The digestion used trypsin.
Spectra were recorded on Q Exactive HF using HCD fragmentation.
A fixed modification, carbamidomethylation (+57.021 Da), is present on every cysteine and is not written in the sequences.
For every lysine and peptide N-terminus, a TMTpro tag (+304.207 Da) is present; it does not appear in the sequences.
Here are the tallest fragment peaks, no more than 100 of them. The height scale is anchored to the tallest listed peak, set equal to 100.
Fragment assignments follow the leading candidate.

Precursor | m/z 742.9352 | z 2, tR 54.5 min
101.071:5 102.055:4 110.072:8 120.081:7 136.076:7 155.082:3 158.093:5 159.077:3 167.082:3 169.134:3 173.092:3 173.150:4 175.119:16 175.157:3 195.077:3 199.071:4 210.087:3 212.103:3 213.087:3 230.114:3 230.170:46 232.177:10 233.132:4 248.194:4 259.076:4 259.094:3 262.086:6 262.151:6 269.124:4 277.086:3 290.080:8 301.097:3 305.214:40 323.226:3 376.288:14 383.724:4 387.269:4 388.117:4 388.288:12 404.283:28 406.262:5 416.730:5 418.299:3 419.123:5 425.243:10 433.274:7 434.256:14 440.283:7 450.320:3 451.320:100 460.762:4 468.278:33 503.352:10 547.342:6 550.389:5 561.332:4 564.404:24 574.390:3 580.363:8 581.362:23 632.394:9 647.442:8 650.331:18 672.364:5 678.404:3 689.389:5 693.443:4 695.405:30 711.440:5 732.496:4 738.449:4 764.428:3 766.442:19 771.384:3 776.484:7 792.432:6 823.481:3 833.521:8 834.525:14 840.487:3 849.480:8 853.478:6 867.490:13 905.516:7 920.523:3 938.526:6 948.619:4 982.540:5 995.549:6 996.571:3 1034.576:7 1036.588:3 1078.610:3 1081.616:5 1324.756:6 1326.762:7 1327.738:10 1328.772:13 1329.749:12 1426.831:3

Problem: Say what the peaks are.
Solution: 451.320 (y1), 580.363 (y2), 693.443 (y3), 853.478 (y4), 404.283 (b1), 503.352 (b2), 632.394 (b3), 792.432 (b4), 905.516 (b5), 376.288 (a1), 764.428 (a4), 102.055 (Imm-E), 305.214 (cleaved tag)

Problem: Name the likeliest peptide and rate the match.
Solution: VVECLEK (prob. 0.95)

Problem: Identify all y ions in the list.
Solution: y1, y2, y3 and y4.

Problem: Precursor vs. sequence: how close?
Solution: By calculation the m/z is 742.9355, which means an error of -0.5 ppm.

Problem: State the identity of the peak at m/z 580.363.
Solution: The signal at m/z 580.363 is annotated y2: the last 2 residues (EK), charge 1+.

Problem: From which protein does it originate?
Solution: Ubiquitin-activating enzyme E1 2 (UBA2, P92974), residues 713 to 719 (other genes whose proteins hold it: 1).